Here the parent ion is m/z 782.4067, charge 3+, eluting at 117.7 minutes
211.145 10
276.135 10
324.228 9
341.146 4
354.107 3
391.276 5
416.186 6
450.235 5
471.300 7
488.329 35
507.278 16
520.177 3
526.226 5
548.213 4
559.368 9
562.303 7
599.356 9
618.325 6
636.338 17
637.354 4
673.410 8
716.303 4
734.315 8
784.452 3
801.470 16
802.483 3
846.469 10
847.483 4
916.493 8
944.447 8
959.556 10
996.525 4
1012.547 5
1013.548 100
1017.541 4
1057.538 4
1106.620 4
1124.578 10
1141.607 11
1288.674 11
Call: SVS[Phospho]PSPVPLLFQPDQNAPPIR[Label:13C(6)] - 55% or S[Phospho]VSPSPVPLLFQPDQNAPPIR[Label:13C(6)] - 35% or SVSPS[Phospho]PVPLLFQPDQNAPPIR[Label:13C(6)] - 5%
Too few site-determining ions to place the modification firmly.
Observed mass: 2344.198 Da
Fragment assignments, taking the likeliest candidate:
- PL internal, 211.145
- FQ internal, 276.135
- PLL internal, 324.228
- QPD internal, 341.146
- b3, 354.107
- y3, 391.276
- y8-NH3++, 450.235
- y4-NH3, 471.300
- y4, 488.329
- y9++, 507.278
- b5-H2O, 520.177
- PDQNA internal, 526.226
- y5, 559.368
- y10-H2O++, 562.303
- PLLFQ internal, 599.356
- b7-H3PO4, 636.338
- y6, 673.410
- b7-H2O, 716.303
- b7, 734.315
- y7, 801.470
- b9-H3PO4, 846.469
- y8, 916.493
- b9, 944.447
- b10-H3PO4, 959.556
- y9-NH3, 996.525
- y9, 1013.548
- b10, 1057.538
- b11-H3PO4, 1106.620
- y10-NH3, 1124.578
- y10, 1141.607
- y11, 1288.674

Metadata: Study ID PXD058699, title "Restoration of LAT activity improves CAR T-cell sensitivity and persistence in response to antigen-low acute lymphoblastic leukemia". Species of origin: Homo sapiens. Sample details: strain: Jurkat (CD22BBz CAR clone) co-incubated with NALM6; material: cells; time: 15 min co-incubation; extract: phosphopeptides (TiO2 and Fe-NTA enrichment); fraction: high pH fraction 6. Protein cleavage by trypsin. Instrument: Q Exactive HF-X, HCD.